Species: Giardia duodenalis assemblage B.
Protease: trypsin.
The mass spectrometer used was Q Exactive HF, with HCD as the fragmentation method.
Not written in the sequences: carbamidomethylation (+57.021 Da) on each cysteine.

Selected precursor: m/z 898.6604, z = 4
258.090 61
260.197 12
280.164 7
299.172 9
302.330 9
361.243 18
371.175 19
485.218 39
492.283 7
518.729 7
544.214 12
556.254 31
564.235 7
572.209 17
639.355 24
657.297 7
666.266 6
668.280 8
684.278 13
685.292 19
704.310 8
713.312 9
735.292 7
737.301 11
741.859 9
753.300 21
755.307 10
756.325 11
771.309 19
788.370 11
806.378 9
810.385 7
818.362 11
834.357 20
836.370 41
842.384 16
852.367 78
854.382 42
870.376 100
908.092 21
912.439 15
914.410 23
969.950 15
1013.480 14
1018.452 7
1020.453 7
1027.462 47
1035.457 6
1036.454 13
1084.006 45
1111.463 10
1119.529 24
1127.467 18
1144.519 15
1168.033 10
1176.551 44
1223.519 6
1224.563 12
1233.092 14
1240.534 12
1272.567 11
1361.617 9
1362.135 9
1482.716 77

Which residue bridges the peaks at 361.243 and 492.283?
The residue matching the gap of 131.040 is methionine (M), residue mass 131.040.

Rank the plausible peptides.
EM[Oxidation]AQHASVPCINALDDFGHPLQMVCDFMTIK
Conf.: secure, 98%
Runners-up: -

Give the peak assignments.
| m/z | ion |
|---|---|
| 260.197 | y2 |
| 361.243 | y3 |
| 492.283 | y4 |
| 639.355 | y5 |
| 914.410 | y7 |
| 1013.480 | y8 |
| 1144.519 | y9 |
| 1272.567 | y10 |
| 1482.716 | y12 |
| 741.859 | y12^2 |
| 810.385 | y13^2 |
| 912.439 | y15^2 |
| 969.950 | y16^2 |
| 1027.462 | y17^2 |
| 1084.006 | y18^2 |
| 1119.529 | y19^2 |
| 1176.551 | y20^2 |
| 1233.092 | y21^2 |
| 1361.617 | y23^2 |
| 908.092 | y23^3 |
| 684.278 | b6 |
| 771.309 | b7 |
| 870.376 | b8 |
| 1127.467 | b10 |
| 564.235 | b10^2 |
| 1240.534 | b11 |
| 713.312 | b13^2 |
| 1224.563 | b22^2 |
| 1111.463 | b29^3 |
| 1018.452 | y17-H2O^2 |
| 1168.033 | y20-NH3^2 |
| 666.266 | b6-H2O |
| 753.300 | b7-H2O |
| 806.378 | b8-CH4SO |
| 852.367 | b8-H2O |
| 1223.519 | b11-NH3 |
| 704.310 | b13-H2O^2 |
| 818.362 | b15-H2O^2 |
| 842.384 | a8 |
| 258.090 | int PC |
| 299.172 | int INA |
| 371.175 | int PCI |
| 485.218 | int PCIN |
| 556.254 | int PCINA |

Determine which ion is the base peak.
The ion observed at m/z 870.376 is b8. It represents the first 8 residues (EMAQHASV), charge 1+.

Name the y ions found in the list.
y2, y3, y4, y5, y7, y8, y9, y10, y12, y13, y15, y16, y17, y18, y19, y20, y21 and y23.

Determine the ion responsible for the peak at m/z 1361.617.
Ion: y23^2. m/z: 1361.617. Corresponds to the last 23 residues (PCINALDDFGHPLQMVCDFMTIK), charge 2+.